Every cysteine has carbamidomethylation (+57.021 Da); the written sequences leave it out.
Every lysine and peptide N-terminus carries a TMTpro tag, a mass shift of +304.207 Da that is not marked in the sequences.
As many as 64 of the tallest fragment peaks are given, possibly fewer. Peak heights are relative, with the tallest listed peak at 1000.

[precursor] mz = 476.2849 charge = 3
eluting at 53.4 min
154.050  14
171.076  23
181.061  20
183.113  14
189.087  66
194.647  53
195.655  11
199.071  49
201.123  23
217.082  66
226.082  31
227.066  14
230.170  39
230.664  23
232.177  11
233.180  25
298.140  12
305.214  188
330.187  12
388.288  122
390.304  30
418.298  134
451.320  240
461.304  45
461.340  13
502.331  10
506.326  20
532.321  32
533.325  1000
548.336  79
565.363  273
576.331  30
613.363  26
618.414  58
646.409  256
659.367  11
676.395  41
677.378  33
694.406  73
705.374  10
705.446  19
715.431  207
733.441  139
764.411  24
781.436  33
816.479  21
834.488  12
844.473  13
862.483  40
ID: LDLSENK (confidence 0.65); LDISENK (confidence 0.35)
Measured neutral mass: 1425.833 Da
Labelled peaks for the first candidate: y1 = 451.320, y2 = 565.363, y3 = 694.406, y4 = 781.436, b1 = 418.298, b2 = 533.325, b3 = 646.409, b4 = 733.441, b5 = 862.483, y2-17 = 548.336, y3-18 = 676.395, y3-17 = 677.378, y4-17 = 764.411, b4-18 = 715.431, b5-18 = 844.473, a1 = 390.304, a3 = 618.414, a4 = 705.446, a5 = 834.488, int LS-18 = 183.113, int SE-28 = 189.087, int SE-18 = 199.071, int LS = 201.123, int SE = 217.082, cleaved tag = 305.214

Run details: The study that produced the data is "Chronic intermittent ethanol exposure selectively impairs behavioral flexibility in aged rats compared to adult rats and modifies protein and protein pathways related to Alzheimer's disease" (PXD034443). The sample analysed here came from Rattus norvegicus. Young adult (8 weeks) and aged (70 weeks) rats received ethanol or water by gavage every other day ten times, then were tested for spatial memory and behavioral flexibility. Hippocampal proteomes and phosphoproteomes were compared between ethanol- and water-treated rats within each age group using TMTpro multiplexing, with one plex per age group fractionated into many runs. Recorded for this sample: material: hippocampus; time: aged (70 weeks old at start); tmt mix: ethanol gavage and water gavage rats; fraction: 2. Proteins were proteolysed with trypsin. The spectra were recorded on Q Exactive HF.